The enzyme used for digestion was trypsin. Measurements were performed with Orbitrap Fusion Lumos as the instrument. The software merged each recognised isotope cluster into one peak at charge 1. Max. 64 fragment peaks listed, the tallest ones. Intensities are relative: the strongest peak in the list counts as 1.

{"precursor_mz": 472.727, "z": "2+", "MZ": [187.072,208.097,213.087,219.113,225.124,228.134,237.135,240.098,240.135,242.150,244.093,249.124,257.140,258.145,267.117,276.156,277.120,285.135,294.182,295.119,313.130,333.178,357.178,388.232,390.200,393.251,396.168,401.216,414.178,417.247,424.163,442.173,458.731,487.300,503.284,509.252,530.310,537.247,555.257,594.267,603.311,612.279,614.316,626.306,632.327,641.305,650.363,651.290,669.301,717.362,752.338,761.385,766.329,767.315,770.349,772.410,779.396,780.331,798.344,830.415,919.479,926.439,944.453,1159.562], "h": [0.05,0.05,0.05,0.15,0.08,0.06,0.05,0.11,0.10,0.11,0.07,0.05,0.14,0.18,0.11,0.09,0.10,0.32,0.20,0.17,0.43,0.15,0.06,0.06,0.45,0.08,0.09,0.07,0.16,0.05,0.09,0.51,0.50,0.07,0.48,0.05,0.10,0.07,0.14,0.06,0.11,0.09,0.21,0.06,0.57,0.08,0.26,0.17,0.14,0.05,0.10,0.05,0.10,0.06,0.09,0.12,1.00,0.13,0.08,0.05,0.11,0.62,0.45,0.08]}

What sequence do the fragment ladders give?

The precursor ion (m/z 472.727, charge 2+) has a neutral mass of 943.439 Da.

y series (read from the C-terminus; start 19.018, water plus a proton):
y2 276.156: +257.138 = a gap consistent with E + K, or R + T
y3 333.178: +57.022 = G
y4 390.200: +57.022 = G
y5 503.284: +113.084 = L/I
y6 632.327: +129.043 = E
y7 779.396: +147.069 = F
Final y -> MH+: 165.05 = H with the terminal +27.99

b series (read from the N-terminus; start 1.007, a proton):
b 313.130: +312.123 = a gap that this step does not resolve
b 442.173: +129.043 = E
b 555.257: +113.084 = L/I
b 612.279: +57.022 = G
b 669.301: +57.022 = G
b 798.344: +129.043 = E
Spacing between the final b ion and MH+ minus water: 128.09 = K

Peptide matched to the spectrum: [Formyl]-HFELGGEK, computed mass 943.440 Da. The steps do not tell L from I, so the letters chosen there are not shown by the ladders.

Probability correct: 90%
What each peak is:
ion	m/z
internal GE	187.072
internal LGG	228.134
internal GGE	244.093
internal FE-28	249.124
y2-18	258.145
y2	276.156
internal FE	277.120
a2	285.135
b2-18	295.119
b2	313.130
y3	333.178
internal ELGG	357.178
y4	390.200
a3	414.178
b3-18	424.163
b3	442.173
y5	503.284
b4-18	537.247
b4	555.257
b5-18	594.267
b5	612.279
y6-18	614.316
y6	632.327
a6	641.305
b6-18	651.290
b6	669.301
y7-18	761.385
a7	770.349
y7	779.396
b7-18	780.331
b7	798.344
p	944.453